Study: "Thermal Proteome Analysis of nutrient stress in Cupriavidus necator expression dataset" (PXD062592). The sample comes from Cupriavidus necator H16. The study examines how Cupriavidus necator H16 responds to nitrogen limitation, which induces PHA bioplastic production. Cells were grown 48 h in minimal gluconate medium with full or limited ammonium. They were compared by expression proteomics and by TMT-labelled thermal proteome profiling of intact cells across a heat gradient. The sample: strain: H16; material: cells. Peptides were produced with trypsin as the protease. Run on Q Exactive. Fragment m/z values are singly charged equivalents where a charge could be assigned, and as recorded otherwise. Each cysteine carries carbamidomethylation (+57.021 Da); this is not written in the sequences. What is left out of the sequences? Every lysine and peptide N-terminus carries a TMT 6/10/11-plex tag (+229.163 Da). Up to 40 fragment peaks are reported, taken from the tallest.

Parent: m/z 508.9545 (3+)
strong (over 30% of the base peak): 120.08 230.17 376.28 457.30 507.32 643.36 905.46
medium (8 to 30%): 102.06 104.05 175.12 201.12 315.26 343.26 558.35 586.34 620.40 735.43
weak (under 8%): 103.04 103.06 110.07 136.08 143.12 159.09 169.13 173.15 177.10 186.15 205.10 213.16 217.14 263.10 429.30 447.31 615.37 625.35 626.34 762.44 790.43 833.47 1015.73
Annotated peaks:
y1 376.28
y2 507.32
y3 620.40
y4 735.43
b1 343.26
b2 457.30
b3 586.34
b4 643.36
b5 790.43
b6 905.46
b4-18 625.35
b4-17 626.34
a1 315.26
a2 429.30
a3 558.35
a4 615.37
a5 762.44
internal GF-28 177.10
internal GF 205.10
internal FD 263.10
imm E 102.06
imm M 104.05
imm F 120.08
tag ion 230.17
Proposed peptide: INEGFDLMK - almost certain
Modified residues: only the fixed ones | Calculated mass: 1523.8423 Da | Share of listed intensity explained: 88% | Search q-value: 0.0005 | From protein: S-(hydroxymethyl)glutathione dehydrogenase (adhC, Q0K1Y8) | Location: 349-357 | Protein's organism: Cupriavidus necator